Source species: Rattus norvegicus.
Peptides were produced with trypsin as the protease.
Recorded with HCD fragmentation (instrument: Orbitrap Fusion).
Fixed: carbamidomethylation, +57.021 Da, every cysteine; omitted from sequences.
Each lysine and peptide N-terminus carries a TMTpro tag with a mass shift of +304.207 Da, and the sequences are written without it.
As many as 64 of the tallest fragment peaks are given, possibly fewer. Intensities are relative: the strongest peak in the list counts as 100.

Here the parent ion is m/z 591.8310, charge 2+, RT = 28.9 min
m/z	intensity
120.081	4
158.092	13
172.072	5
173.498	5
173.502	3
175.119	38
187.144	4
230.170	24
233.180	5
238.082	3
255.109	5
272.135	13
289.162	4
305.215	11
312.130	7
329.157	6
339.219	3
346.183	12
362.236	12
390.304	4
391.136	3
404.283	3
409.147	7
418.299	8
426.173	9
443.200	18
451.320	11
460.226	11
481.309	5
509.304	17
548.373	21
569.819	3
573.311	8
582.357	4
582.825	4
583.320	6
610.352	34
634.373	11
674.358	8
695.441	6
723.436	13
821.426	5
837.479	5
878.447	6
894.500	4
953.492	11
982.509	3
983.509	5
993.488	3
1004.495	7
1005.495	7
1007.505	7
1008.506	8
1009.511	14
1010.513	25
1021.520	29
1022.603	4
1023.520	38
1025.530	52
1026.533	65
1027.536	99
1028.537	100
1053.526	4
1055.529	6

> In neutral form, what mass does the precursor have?
That works out to 1181.647 Da: (m/z − 1.00728) × 2.

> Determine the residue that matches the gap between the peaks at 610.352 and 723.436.
The observed gap, 113.084, agrees with the residue mass of leucine or isoleucine (L/I), 113.084.

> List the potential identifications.
GFTINGNR
Probability: 99%

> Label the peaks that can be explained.
ion	m/z
y1	175.119
b3	610.352
y4-NH3	443.200
b2	509.304
y1-NH3	158.092
b4	723.436
y2-NH3	272.135
b1	362.236
y3	346.183
tag ion	305.215
y4	460.226
y5	573.311
y6	674.358
precursor-NH3²⁺	583.320
a4	695.441
y3-NH3	329.157
y7	821.426
a2	481.309
b5	837.479
a3	582.357
y2	289.162
b6	894.500
imm. F	120.081
precursor-H2O²⁺	582.825

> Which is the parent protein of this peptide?
NADH dehydrogenase [ubiquinone] 1 alpha subcomplex assembly factor 3 (Ndufaf3, O08776), residues 68 to 75.